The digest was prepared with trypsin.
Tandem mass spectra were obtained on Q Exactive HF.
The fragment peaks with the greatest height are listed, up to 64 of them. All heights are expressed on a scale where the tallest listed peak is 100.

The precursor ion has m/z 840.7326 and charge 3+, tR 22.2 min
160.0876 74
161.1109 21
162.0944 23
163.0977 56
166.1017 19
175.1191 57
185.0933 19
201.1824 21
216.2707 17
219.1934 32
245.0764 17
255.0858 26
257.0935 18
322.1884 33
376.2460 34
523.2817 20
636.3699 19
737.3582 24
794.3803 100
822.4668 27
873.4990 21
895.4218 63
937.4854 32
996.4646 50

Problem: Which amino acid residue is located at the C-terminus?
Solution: Arginine [R].

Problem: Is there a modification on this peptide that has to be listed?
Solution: Yes, modified as follows: an iTRAQ 8-plex tag on the N-terminus and oxidation on M2.

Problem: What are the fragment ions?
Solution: 175.1191 [y(1) +R], 322.1884 [y(2) +F], 737.3582 [y(7)], 794.3803 [y(8) +G], 895.4218 [y(9) +T], 996.4646 [y(10) +T], 376.2460 [b(1) +[+304.2054]-A], 523.2817 [b(2) +M[+15.9949]], 636.3699 [b(3) +I], 822.4668 [b(5) +SV], 937.4854 [b(6) +D], 873.4990 [b(6)-64], 245.0764 [int(DE)]

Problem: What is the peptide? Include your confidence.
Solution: [+304.2054]-AM[+15.9949]ISVDEQSGDATTGGGATEFR, probability 99%

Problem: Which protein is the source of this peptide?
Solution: Protein Z-dependent protease inhibitor-like (A0A3Q1FTK9), residues 340 to 361.